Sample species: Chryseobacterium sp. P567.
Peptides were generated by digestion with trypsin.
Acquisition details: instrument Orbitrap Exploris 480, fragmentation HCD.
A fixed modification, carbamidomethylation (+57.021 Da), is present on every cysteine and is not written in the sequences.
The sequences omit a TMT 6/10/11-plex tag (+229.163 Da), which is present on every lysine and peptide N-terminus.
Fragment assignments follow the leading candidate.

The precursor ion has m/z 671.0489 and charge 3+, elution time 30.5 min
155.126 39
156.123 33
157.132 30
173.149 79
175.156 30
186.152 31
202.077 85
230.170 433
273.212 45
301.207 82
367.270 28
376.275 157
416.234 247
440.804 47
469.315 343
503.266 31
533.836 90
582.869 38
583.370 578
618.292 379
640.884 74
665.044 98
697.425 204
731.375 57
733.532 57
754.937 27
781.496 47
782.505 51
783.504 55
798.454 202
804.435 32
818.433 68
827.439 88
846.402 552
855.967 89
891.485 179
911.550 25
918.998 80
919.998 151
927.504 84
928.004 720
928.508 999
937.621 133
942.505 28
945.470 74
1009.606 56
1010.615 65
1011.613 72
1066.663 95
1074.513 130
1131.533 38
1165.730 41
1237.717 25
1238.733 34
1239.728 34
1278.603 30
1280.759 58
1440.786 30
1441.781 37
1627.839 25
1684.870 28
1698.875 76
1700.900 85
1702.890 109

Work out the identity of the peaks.
ion	m/z
y1	376.275
y2	733.532
y2^2	367.270
y3^2	440.804
y4	937.621
y4^2	469.315
y5	1066.663
y5^2	533.836
y6	1165.730
y6^2	583.370
y7	1280.759
y7^2	640.884
y8^2	697.425
y9^2	754.937
y10^2	798.454
y11^2	855.967
b1	301.207
b2	416.234
b3	503.266
b4	618.292
b5	731.375
b6	846.402
b7	945.470
b8	1074.513
b9	1131.533
b10	1278.603
b11^2	818.433
a1	273.212
parent-H2O^3	665.044
intact tag	230.170

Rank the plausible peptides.
ADSDIDVEGFKK
Est. probability: 99%

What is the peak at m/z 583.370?
The ion y6^2 gives the peak at m/z 583.370; it corresponds to the last 6 residues (VEGFKK), charge 2+.

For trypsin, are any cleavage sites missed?
n = 1; after K11.

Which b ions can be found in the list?
b1, b2, b3, b4, b5, b6, b7, b8, b9, b10 and b11.

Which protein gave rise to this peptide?
Hemin-degrading factor (EU348_08910, A0A411DLP5, Chryseobacterium indologenes), residues 178 to 189.